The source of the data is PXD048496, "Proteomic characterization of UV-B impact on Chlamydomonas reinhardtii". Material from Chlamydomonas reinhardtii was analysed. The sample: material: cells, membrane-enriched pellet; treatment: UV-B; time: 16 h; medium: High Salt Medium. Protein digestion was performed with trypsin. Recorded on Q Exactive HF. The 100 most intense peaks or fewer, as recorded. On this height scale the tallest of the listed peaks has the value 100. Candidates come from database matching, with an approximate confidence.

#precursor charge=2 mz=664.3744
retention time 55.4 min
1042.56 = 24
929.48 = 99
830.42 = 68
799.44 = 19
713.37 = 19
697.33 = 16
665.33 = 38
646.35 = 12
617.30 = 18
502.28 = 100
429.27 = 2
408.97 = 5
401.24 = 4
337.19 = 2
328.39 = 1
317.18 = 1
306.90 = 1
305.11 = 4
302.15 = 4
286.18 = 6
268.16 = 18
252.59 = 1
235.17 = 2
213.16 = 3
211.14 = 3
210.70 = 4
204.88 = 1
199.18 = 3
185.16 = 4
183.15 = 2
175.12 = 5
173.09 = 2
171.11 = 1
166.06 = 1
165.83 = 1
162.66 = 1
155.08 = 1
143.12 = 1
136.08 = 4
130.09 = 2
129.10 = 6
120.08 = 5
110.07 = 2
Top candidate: ATLLVNVDPVMR (99%)
Modified residues: none | Chemical formula: C58H102N16O17S | Theoretical neutral mass: 1326.7330 Da | Mass error: +1.0 ppm | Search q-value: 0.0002 | Taxon: Chlamydomonas reinhardtii | Neutral mass: 1326.734 Da | Residues whose order the peaks leave open: A1-T2, N6-D8, P9-M11
Matched peaks:
b2-H2O 155.08
b2 173.09
y1 175.12
b3-H2O 268.16
b3 286.18
y4 502.28
y7 830.42
y8 929.48
y9 1042.56